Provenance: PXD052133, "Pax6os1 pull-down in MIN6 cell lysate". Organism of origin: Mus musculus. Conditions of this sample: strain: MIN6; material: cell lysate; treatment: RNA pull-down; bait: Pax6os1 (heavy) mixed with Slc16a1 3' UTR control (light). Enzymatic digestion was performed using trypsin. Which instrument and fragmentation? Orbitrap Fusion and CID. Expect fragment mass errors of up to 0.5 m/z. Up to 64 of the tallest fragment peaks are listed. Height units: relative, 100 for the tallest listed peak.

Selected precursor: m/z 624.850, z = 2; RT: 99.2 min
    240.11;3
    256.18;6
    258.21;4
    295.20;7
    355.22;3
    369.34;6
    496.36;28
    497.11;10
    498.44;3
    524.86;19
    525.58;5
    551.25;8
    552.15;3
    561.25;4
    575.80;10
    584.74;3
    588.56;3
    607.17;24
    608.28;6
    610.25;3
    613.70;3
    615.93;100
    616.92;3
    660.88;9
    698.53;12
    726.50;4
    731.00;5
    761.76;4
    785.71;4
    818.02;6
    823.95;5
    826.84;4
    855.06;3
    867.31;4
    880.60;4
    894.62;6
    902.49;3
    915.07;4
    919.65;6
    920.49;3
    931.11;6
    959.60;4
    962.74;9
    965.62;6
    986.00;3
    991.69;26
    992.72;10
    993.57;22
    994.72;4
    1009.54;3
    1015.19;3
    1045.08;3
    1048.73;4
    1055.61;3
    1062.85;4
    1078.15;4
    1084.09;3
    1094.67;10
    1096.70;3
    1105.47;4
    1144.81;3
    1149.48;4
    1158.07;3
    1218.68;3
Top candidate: SLENPPLEITK[+8.0142] (very strong, 98%)
Formula: C49[13C]6H93N11[15N]2O19
Intensity explained: 39%
Bond coverage: 6 of 10
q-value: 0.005
Protein match: Protein TOPAZ1 (Topaz1, E5FYH1)
Protein's organism: Mus musculus
Precursor neutral mass: 1247.685 Da
Peak annotations: 256.18 y2, 369.34 y3, 498.44 y4, 919.65 y8, 1048.73 y9, 524.86 y9++, 880.60 b8, 993.57 b9, 1094.67 b10, 902.49 y8-NH3, 965.62 a9, 615.93 precursor-H2O++, 920.49 y8 M+1, 994.72 b9 M+1